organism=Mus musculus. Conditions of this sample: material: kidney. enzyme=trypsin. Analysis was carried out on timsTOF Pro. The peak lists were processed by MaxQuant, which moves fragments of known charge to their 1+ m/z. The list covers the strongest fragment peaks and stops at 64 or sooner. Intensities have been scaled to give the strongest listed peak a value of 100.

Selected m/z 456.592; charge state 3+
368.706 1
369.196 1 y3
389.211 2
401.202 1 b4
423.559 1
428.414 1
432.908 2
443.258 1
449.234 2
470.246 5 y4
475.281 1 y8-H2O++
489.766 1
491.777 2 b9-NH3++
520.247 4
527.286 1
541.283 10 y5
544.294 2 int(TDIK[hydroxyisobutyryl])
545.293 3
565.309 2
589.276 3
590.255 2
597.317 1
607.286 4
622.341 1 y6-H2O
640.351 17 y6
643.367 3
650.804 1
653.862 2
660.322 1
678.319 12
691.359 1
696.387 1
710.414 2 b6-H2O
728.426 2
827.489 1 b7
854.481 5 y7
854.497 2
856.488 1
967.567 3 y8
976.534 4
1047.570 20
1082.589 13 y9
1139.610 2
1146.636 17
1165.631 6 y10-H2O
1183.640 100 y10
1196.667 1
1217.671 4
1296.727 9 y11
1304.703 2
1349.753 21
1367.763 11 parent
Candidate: ALTDIK[hydroxyisobutyryl]VATGHR (probable, 90%)
Chemical formula: C59H102N18O19
Theoretical neutral mass: 1366.7569 Da
Intensity explained: 60%
Bond coverage: 9 of 11
From protein: Synaptophysin-like protein 1 (Sypl1, O09117)